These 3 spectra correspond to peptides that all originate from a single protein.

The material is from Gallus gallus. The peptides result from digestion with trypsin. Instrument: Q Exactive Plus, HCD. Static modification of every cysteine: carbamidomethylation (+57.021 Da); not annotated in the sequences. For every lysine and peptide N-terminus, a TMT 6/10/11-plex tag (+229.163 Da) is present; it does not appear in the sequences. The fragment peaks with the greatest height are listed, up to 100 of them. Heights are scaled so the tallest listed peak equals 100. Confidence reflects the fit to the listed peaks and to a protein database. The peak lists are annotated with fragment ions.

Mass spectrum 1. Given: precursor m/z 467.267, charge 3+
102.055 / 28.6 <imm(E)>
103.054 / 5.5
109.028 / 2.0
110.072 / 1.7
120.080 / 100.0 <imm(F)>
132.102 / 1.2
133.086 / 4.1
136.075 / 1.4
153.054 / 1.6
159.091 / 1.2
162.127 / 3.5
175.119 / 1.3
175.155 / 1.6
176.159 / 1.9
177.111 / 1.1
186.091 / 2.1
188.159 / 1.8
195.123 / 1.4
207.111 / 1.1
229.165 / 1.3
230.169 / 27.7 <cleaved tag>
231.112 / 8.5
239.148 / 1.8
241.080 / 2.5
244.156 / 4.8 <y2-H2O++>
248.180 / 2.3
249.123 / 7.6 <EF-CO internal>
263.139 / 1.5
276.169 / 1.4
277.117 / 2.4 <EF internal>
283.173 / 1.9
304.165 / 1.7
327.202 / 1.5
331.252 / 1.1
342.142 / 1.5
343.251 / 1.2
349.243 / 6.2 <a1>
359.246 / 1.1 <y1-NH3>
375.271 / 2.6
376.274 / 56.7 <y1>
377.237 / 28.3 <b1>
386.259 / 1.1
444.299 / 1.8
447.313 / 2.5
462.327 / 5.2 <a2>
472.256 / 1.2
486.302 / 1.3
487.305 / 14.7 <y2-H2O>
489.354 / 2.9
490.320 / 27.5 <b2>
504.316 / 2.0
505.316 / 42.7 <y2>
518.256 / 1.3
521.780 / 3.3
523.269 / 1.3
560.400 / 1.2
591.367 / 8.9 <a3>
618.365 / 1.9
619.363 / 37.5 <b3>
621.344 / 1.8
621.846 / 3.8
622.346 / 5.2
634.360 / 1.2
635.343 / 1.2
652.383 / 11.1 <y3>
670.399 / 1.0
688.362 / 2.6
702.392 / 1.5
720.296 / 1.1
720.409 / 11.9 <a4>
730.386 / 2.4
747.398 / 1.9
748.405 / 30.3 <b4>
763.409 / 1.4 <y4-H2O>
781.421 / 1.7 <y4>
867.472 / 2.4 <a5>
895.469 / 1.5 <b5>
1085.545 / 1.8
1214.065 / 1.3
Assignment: FLEEFEK (confidence 0.99)

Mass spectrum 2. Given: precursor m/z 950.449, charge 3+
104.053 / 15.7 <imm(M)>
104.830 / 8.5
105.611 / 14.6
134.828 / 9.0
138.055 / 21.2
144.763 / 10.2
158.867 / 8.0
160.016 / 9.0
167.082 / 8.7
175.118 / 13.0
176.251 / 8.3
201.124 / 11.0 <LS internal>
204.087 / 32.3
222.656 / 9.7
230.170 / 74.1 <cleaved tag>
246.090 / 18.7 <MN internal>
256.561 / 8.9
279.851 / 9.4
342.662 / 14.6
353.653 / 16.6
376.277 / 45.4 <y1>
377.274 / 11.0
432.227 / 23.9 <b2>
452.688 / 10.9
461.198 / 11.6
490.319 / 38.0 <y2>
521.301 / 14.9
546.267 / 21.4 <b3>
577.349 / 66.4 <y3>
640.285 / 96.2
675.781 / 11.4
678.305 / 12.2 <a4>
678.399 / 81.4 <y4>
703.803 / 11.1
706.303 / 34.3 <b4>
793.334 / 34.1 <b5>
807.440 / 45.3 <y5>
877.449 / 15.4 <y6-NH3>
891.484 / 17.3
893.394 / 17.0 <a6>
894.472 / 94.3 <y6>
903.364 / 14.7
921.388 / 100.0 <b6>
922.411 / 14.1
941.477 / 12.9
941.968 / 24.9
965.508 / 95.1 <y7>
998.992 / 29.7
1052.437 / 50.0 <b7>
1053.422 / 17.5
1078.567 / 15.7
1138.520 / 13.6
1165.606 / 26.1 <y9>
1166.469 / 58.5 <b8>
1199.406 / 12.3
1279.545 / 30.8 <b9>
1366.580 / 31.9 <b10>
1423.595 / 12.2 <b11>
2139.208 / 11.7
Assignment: SDNCSQMNLSGSSSSLASETSNK (confidence 0.99)

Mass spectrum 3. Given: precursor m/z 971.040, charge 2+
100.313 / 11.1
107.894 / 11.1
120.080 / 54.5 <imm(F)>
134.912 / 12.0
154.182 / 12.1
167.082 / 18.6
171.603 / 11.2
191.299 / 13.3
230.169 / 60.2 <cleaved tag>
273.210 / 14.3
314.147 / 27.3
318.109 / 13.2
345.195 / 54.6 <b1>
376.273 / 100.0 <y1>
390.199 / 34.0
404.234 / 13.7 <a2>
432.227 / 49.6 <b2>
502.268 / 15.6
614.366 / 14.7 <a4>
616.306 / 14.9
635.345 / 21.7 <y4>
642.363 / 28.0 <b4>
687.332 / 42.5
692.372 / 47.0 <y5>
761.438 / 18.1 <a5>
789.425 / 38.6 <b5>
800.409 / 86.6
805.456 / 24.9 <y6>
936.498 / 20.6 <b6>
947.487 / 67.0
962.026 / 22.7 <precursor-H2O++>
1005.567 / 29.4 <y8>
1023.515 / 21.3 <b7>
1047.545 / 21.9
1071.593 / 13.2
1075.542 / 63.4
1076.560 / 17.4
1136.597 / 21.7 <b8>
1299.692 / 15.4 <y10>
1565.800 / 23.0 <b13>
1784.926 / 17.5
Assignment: DSPLFFSLLGGSDK (confidence 0.99)

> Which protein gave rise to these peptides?
Rap guanine nucleotide exchange factor 6 (RAPGEF6, A0A8V0YWD7).